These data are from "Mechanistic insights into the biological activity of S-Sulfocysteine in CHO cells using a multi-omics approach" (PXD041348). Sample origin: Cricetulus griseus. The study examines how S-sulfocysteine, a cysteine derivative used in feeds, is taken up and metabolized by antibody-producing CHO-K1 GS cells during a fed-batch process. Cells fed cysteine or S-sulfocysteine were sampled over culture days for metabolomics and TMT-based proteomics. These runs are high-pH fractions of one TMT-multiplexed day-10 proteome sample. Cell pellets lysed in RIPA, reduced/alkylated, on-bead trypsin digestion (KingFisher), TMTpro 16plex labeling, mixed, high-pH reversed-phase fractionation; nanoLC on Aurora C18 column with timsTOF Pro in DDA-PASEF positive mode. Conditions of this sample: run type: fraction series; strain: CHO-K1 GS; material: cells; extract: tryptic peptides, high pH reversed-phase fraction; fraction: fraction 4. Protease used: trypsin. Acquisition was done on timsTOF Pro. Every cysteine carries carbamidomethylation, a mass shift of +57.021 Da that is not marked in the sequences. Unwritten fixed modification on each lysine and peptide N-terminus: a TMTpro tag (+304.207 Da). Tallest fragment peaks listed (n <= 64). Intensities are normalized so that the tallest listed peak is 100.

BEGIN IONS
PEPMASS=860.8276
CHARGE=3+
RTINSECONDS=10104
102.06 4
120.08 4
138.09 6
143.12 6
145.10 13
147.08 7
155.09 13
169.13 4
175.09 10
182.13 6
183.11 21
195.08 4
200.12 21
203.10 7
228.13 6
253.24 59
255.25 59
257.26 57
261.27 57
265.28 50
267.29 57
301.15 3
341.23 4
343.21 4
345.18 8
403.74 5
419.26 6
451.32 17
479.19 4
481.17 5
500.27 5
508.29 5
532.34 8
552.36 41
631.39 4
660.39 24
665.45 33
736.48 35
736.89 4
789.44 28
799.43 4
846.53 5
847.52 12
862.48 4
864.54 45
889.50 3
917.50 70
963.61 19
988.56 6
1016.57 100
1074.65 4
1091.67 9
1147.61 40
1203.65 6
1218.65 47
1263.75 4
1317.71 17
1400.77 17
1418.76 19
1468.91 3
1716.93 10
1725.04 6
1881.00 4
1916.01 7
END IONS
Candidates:
1. NLQEQVMAVTAQVQALTK (confidence 99%)
Modified residues: only the fixed ones | Chemical formula: C100[13C]14H196N26[15N]4O34S | Theoretical neutral mass: 2579.4602 Da | Precursor error: +0.3 ppm | Intensity explained: 54% | Bond coverage: 17 of 17 | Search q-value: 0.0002 | Protein: Neuroguidin (Ngdn, G3HDG3)
Assignments: 228.13 int(QV) | 301.15 int(TAQ) | 419.26 b1 | 451.32 y1 | 532.34 b2 | 552.36 y2 | 660.39 b3 | 665.45 y3 | 736.48 y4 | 789.44 b4 | 846.53 y5-H2O | 847.52 y5-NH3 | 864.54 y5 | 889.50 a5 | 917.50 b5 | 963.61 y6 | 1016.57 b6 | 1074.65 y7-NH3 | 1091.67 y7 | 1147.61 b7 | 1218.65 b8 | 1263.75 y9 | 1317.71 b9 | 1400.77 b10-H2O | 1418.76 b10 | 1716.93 b13 | 1916.01 b15